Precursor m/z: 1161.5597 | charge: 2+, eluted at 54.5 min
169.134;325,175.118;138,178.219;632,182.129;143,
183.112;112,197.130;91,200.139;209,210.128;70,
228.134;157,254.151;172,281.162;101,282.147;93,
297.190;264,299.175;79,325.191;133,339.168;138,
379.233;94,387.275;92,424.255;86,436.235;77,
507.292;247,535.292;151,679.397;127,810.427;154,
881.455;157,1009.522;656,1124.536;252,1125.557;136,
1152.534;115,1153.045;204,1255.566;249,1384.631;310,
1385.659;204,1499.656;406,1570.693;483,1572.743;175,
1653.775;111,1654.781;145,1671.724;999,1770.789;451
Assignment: QVAGPVVTADEMDGAAMYELVR (confidence 99%)
Formula: C99H160N26O34S2; Calculated mass: 2321.1032 Da; Explained intensity: 69%; Bonds covered: 14 of 21; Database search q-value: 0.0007; Protein match: Uncharacterized protein (I4F81_012465, A0ACC3CI98); Residues whose order the peaks leave open: Q1-V2, G4-V6, G14-A15, M17-E19, L20-V21
Fragment ions: y1 = 175.118 | y3 = 387.275 | y6 = 810.427 | y7 = 881.455 | y9 = 1009.522 | y10 = 1124.536 | y11 = 1255.566 | y12 = 1384.631 | y13 = 1499.656 | y14 = 1570.693 | y15 = 1671.724 | y16 = 1770.789 | b2 = 228.134 | b3 = 299.175 | b3-H2O = 281.162 | b3-NH3 = 282.147 | b4-NH3 = 339.168 | b6-NH3 = 535.292 | a2 = 200.139 | parent-H2O++ = 1152.534 | parent-NH3++ = 1153.045 | internal PV-CO = 169.134 | internal PV = 197.130 | internal GPV = 254.151

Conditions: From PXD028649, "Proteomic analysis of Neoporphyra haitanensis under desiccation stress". The sample was sourced from Pyropia haitanensis. The sample: material: thalli; treatment: desiccation to 5% relative water content. Protein digestion was performed with trypsin. The peptide ions were fragmented by HCD; the mass spectrometer was Orbitrap Fusion Lumos.